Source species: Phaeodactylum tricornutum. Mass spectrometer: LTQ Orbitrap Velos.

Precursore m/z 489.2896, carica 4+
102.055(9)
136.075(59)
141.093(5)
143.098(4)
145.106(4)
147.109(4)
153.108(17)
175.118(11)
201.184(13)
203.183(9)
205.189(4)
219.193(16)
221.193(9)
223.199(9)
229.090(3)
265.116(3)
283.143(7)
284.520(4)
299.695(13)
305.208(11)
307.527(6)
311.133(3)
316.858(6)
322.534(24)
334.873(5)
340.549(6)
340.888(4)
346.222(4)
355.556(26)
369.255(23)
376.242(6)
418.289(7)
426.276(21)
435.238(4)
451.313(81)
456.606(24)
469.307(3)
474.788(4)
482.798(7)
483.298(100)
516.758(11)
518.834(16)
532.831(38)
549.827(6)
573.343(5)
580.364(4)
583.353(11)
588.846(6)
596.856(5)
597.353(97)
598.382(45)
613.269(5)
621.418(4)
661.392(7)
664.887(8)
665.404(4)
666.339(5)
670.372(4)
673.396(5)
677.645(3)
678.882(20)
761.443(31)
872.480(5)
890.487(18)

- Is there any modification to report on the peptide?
  Yes, report an iTRAQ 8-plex tag on the N-terminus, an iTRAQ 8-plex tag on K1 and an iTRAQ 8-plex tag on K8.

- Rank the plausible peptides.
  (itraq8)-K(itraq8)NNVEYFK(itraq8)
ID confidence: 0.99

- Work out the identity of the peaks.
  [(102.06, "E immonium"), (136.08, "Y immonium"), (229.09, "int NN"), (283.14, "int YF-CO"), (299.70, "y2++"), (305.21, "tag ion"), (311.13, "int YF"), (369.26, "b1++"), (426.28, "b2++"), (451.31, "y1"), (474.79, "b3-NH3++"), (483.30, "b3++"), (532.83, "b4++"), (580.36, "y2-H2O"), (588.85, "b5-NH3++"), (597.35, "b5++"), (598.38, "y2"), (670.37, "b6-NH3++"), (678.88, "b6++"), (761.44, "y3"), (872.48, "y4-H2O"), (890.49, "y4")]